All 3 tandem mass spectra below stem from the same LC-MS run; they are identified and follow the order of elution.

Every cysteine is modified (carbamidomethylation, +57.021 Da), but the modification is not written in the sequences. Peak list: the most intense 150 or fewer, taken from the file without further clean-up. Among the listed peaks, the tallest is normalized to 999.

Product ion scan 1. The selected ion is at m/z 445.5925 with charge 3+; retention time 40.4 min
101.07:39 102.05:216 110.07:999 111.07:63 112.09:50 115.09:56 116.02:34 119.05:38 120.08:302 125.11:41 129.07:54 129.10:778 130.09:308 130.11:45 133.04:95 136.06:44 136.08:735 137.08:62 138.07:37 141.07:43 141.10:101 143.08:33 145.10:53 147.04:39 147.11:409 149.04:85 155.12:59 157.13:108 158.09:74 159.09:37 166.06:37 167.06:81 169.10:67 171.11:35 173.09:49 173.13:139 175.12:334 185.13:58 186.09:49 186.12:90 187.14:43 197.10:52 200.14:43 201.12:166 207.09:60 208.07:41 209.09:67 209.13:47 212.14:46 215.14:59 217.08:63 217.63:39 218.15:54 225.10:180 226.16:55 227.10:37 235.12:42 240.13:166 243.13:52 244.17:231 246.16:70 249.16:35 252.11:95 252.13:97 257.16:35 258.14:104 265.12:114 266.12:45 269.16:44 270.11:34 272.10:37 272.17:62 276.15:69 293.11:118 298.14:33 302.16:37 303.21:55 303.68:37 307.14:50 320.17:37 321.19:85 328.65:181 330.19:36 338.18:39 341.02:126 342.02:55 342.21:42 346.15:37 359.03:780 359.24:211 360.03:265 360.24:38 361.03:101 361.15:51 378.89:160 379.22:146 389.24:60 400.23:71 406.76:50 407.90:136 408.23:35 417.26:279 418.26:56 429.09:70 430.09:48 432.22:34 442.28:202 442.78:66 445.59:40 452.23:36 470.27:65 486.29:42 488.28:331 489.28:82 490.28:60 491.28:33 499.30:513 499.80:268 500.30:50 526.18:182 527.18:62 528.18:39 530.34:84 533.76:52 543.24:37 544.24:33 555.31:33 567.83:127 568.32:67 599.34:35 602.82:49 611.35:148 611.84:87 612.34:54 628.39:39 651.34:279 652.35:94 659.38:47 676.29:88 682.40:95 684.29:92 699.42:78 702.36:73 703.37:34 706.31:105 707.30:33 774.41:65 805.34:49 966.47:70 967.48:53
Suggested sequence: LSHNAIASLRPR
Probability correct: 99%
Precursor mass error: -1.6 ppm; Protein match: Insulin-like growth factor-binding protein complex acid labile subunit (IGFALS, P35858)
Explained peaks: 110.07 is imm(H); 111.07 is imm(H) 13C; 112.09 is imm(R-NH3); 158.09 is y1-NH3; 173.13 is a2; 175.12 is y1; 201.12 is b2; 272.17 is y2; 320.17 is b3-H2O; 338.18 is b3; 378.89 is y10^3; 379.22 is y10^3 13C; 406.76 is y7^2; 407.90 is y11^3; 408.23 is y11^3 13C; 442.28 is y8^2; 442.78 is y8^2 13C; 445.59 is precursor^3; 452.23 is b4; 499.30 is y9^2; 499.80 is y9^2 13C; 500.30 is y9^2 13C2; 567.83 is y10^2; 568.32 is y10^2 13C; 602.82 is y11-NH3^2; 611.35 is y11^2; 628.39 is y5; 682.40 is y6-NH3; 699.42 is y6

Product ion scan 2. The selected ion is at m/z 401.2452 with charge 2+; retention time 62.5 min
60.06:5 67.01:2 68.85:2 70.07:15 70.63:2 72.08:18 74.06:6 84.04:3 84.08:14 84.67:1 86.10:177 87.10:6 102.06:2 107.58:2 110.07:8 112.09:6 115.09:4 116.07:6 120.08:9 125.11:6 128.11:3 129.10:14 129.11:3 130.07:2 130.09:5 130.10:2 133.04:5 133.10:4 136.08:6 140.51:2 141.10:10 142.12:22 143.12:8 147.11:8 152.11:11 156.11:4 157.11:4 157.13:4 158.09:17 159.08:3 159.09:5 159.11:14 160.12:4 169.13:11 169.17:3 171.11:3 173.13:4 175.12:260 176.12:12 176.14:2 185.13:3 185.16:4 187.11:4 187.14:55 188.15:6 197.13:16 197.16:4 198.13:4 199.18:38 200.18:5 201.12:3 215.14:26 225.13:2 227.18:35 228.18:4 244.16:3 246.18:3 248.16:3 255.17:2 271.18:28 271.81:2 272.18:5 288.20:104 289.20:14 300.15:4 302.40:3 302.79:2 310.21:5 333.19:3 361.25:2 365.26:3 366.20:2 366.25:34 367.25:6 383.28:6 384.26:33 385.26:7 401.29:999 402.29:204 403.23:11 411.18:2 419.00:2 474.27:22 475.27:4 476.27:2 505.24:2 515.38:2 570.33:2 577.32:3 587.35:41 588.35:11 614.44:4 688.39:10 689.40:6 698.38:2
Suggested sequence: LTLADLR
Probability correct: 95%
Precursor mass error: +0.3 ppm; Protein match: Transcription termination factor 2 (TTF2, Q9UNY4)
Explained peaks: 74.06 is imm(T); 86.10 is imm(L/I); 87.10 is imm(L/I) 13C; 112.09 is imm(R-NH3); 129.11 is imm(R); 157.11 is y1-H2O; 157.13 is int(LA-CO); 158.09 is y1-NH3; 175.12 is y1; 176.12 is y1 13C; 185.13 is int(LA); 187.14 is a2; 188.15 is a2 13C; 197.13 is b2-H2O; 198.13 is b2-H2O 13C; 215.14 is b2; 271.18 is y2-NH3; 272.18 is y2-NH3 13C; 288.20 is y2; 289.20 is y2 13C; 300.15 is int(LAD); 310.21 is b3-H2O; 403.23 is y3; 474.27 is y4; 475.27 is y4 13C; 570.33 is y5-NH3; 587.35 is y5; 588.35 is y5 13C; 688.39 is y6; 689.40 is y6 13C

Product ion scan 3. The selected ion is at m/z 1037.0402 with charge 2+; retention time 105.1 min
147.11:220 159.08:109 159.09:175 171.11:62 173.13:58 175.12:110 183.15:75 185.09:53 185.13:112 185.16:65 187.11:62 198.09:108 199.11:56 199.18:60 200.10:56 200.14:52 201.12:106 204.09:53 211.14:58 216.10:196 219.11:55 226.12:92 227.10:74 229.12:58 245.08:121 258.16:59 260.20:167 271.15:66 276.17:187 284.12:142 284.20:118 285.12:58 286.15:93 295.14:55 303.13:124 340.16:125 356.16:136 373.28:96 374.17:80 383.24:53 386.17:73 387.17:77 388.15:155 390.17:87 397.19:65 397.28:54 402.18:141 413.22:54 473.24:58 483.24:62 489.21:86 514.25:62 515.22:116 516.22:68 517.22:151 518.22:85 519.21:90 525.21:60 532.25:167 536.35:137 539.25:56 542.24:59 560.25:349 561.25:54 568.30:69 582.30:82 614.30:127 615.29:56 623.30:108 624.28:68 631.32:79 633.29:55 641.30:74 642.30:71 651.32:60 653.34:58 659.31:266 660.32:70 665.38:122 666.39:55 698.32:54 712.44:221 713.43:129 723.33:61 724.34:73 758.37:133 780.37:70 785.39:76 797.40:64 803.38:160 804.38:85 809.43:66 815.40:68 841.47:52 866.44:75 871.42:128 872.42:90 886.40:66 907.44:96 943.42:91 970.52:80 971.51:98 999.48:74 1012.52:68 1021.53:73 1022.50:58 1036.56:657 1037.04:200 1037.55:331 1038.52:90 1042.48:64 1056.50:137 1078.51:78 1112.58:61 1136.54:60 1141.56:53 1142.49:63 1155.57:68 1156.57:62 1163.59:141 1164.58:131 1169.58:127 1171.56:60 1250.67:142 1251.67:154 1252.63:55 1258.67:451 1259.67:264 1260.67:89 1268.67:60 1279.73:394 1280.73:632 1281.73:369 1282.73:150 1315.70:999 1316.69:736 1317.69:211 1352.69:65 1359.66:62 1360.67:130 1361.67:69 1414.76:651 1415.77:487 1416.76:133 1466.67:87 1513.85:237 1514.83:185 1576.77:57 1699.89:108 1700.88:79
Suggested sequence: ASSQWVVGPSYFVEYLIK
Probability correct: 99%
Precursor mass error: +1.9 ppm; Protein match: Fetuin-B (FETUB, Q9UGM5)
Explained peaks: 147.11 is y1; 159.08 is b2; 159.09 is imm(W); 260.20 is y2; 285.12 is int(SSQ-H2O); 303.13 is int(SSQ); 356.16 is b4-H2O; 373.28 is y3; 374.17 is b4; 402.18 is int(SQW); 489.21 is int(SSQW); 532.25 is a5; 536.35 is y4; 539.25 is int(YFVE); 542.24 is b5-H2O; 560.25 is b5; 561.25 is b5 13C; 631.32 is a6; 641.30 is b6-H2O; 642.30 is b6-NH3; 659.31 is b6; 660.32 is b6 13C; 665.38 is y5; 666.39 is y5 13C; 723.33 is int(PSYFVE); 758.37 is b7; 797.40 is b8-H2O; 815.40 is b8; 999.48 is b10; 1037.04 is precursor^2; 1258.67 is y10; 1259.67 is y10 13C; 1260.67 is y10 13C2; 1315.70 is y11; 1316.69 is y11 13C; 1317.69 is y11 13C2; 1414.76 is y12; 1415.77 is y12 13C; 1416.76 is y12 13C2; 1513.85 is y13; 1699.89 is y14

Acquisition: Taxonomy: Homo sapiens. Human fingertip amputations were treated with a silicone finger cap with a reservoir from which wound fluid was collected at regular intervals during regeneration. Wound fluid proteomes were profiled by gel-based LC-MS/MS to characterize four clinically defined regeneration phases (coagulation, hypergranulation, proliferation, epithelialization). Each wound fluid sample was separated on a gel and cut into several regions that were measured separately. Sample conditions: material: wound fluid; clinical group: fingertip amputation wound; treatment: silicone finger cap. Digested with trypsin. The mass spectrometer was Q Exactive HF.